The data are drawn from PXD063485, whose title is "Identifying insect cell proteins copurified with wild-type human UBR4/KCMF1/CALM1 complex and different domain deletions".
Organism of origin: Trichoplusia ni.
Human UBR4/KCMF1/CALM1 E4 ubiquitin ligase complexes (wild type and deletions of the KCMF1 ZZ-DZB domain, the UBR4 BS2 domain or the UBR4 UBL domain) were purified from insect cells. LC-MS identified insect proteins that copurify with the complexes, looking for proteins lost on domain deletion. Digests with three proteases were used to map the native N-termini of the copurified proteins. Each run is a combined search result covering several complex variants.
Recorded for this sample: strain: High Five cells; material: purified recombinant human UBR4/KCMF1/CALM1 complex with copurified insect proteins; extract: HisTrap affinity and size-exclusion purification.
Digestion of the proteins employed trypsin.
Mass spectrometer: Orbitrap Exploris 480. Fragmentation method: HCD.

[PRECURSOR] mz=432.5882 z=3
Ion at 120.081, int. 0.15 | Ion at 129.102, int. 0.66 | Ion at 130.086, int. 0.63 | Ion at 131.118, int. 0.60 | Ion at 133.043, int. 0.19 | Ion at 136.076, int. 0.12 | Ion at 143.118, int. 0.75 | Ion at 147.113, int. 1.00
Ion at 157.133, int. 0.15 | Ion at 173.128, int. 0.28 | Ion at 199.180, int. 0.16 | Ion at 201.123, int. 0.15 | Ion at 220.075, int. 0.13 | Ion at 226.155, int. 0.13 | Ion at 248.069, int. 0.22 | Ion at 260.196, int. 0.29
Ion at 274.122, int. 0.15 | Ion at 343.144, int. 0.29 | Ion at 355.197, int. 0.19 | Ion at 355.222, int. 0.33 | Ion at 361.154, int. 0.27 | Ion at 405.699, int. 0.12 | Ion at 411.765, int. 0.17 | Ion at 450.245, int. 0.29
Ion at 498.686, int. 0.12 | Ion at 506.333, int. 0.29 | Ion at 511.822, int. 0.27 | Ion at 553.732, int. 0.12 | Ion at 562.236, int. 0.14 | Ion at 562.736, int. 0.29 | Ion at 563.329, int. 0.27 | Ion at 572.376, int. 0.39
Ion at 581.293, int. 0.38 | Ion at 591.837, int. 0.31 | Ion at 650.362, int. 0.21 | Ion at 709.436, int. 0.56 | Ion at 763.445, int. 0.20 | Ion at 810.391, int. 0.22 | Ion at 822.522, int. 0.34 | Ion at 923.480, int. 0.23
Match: LC(+57.02)SLIHAQLIK (0.99)
Mods: carbamidomethylation on C2
Molecular formula: C58H102N16O15S
Calculated mass: 1294.7431 Da
Error: -0.3 ppm
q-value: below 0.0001
Source protein: (E3-independent) E2 ubiquitin-conjugating enzyme (LOC113508721, A0A7E5X590)
Location: 942-952
Order not fixed by the main ion series: A7-Q8
Explained peaks: y(1)-H2O+ 129.102; y(1)-NH3+ 130.086; C(cam) immonium 133.043; y(1)+ 147.113; int(SL-CO) 173.128; int(SL) 201.123; int(C(+57.02)S-CO) 220.075; int(C(+57.02)S) 248.069; y(2)+ 260.196; b(2)+ 274.122; b(3)-H2O+ 343.144; y(6)++ 355.222; b(3)+ 361.154; y(7)++ 411.765; int(IHAQ) 450.245; y(9)++ 511.822; y(5)+ 572.376; y(10)++ 591.837; y(6)+ 709.436; y(7)+ 822.522; b(8)+ 923.480